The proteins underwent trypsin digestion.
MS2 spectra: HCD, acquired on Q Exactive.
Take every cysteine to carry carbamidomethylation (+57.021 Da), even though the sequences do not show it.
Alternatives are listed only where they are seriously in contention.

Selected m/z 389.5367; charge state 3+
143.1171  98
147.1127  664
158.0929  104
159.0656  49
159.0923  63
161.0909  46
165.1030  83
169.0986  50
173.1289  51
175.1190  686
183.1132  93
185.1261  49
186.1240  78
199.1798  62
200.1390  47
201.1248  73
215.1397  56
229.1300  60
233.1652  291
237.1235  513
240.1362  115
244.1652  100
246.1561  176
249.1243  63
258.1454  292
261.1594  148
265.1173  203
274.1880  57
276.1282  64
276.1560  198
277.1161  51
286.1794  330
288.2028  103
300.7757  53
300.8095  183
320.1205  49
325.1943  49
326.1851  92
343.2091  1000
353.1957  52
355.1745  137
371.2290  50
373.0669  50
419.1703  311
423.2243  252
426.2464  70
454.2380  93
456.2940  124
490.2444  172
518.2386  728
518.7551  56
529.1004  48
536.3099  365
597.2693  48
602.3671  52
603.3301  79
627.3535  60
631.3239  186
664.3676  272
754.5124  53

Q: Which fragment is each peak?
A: 175.12 y1 | 246.16 y2 | 343.21 y3 | 456.29 y4 | 627.35 y6 | 265.12 b2 | 597.27 b5 | 158.09 y1-NH3 | 229.13 y2-NH3 | 326.19 y3-NH3 | 237.12 a2

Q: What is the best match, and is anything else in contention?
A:
- TYFQGNLPAR (confidence 99%)
Likely interfering peptide: M[+15.9949]RDVILFEK (3+, m/z 389.55): 147.11 y1 | 276.16 y2 | 419.17 b3 | 423.22 y3 | 518.24 b4 | 536.31 y4 | 631.32 b5